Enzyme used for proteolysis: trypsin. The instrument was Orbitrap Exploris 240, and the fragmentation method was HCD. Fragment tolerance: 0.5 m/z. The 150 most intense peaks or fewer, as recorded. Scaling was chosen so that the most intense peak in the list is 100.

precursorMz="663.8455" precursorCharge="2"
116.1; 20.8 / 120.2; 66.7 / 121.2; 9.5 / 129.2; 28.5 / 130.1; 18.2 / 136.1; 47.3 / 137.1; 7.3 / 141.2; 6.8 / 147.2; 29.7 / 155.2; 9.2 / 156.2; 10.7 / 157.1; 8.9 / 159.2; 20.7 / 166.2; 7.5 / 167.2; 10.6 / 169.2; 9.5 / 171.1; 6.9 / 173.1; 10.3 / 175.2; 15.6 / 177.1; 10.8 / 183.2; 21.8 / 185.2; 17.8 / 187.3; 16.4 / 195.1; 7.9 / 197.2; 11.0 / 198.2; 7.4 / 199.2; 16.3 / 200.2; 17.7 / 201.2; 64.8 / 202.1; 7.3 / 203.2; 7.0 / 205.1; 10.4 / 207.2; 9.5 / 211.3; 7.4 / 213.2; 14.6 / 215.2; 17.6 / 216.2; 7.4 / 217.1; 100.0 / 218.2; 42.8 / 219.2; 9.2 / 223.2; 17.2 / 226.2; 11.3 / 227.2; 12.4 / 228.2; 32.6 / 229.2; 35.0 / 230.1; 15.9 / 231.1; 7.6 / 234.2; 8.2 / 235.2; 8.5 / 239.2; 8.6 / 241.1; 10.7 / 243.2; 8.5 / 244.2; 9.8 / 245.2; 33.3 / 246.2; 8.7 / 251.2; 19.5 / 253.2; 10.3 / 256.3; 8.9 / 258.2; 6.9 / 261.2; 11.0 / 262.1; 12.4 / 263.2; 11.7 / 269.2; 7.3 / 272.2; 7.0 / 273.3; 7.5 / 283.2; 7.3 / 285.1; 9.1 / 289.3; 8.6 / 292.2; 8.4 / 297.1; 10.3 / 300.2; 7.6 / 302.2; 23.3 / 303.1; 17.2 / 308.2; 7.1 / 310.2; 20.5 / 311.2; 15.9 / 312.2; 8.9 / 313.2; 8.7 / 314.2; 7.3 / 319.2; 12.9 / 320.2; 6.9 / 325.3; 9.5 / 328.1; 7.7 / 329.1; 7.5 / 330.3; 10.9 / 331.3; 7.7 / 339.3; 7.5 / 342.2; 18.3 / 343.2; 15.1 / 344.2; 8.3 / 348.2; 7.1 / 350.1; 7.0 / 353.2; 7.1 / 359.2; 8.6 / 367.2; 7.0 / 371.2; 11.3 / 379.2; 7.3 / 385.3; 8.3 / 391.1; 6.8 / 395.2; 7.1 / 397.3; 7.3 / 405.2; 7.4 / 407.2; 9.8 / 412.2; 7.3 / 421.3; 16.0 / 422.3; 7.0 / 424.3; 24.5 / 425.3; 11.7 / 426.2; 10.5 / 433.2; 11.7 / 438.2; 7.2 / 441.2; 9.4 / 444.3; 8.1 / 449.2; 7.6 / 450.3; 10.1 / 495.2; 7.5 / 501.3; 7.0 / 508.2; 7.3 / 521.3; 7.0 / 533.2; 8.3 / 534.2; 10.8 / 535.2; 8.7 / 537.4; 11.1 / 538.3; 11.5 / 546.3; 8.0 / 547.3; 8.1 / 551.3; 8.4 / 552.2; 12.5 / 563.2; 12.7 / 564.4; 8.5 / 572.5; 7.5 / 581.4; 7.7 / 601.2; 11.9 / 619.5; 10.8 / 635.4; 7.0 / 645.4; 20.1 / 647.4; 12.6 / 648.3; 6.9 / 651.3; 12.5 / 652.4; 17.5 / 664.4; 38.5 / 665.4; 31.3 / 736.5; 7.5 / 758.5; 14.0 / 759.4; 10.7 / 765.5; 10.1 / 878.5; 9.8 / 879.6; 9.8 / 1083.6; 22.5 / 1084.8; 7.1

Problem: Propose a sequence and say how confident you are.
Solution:
1. PFGFNINLNYK [99%]

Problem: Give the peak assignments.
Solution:
a2	217.1
imm(F)	120.2
imm(Y)	136.1
b2	245.2
y1	147.2
y1-H2O	129.2
y3	424.3
b3	302.2
y2	310.2
a4	421.3
b5	563.2
y5	651.3
b2-H2O	227.2
y4	537.4
y7	878.5
y2-H2O	292.2
b5-NH3	546.3
b4	449.2

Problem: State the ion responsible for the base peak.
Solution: m/z 217.1 is labelled a2, which refers to the first 2 residues (PF), charge 1+, minus CO.

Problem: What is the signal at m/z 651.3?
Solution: The identity of the m/z 651.3 peak is y5: the last 5 residues (NLNYK), charge 1+.